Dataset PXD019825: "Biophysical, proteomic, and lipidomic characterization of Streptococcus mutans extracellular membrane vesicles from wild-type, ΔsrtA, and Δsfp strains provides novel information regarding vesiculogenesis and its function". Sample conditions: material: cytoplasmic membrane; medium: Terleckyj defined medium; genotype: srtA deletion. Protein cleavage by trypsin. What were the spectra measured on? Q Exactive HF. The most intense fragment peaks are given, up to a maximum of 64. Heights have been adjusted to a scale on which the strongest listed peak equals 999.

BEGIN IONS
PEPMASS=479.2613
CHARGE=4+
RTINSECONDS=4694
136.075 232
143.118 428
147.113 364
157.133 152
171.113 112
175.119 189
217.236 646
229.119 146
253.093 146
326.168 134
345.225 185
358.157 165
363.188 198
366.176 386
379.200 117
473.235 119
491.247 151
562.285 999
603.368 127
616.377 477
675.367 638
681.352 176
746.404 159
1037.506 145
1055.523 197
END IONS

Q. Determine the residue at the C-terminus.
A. K (lysine).

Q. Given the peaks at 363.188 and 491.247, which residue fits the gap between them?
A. Gap: 128.059 | Match: glutamine (Q) | Residue mass: 128.059

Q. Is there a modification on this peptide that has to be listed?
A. Modifications to report: none.

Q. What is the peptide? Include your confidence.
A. QKAEQLLEDLAIAQSEK, very strong, 99%

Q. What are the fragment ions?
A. 147.11 [y(1)], 229.12 [internal DL], 363.19 [y(3)], 473.24 [y(4)-H2O], 491.25 [y(4)], 562.29 [y(5)], 675.37 [y(6)], 681.35 [b(6)-NH3], 746.40 [y(7)]

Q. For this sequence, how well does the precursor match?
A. Calculation gives m/z 479.2599, hence an error of +2.9 ppm.

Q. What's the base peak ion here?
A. m/z 562.285 is identified as y(5), representing the last 5 residues (AQSEK), charge 1+.

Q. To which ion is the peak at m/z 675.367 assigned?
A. m/z 675.367 is assigned as y(6), that is, the last 6 residues (IAQSEK), charge 1+.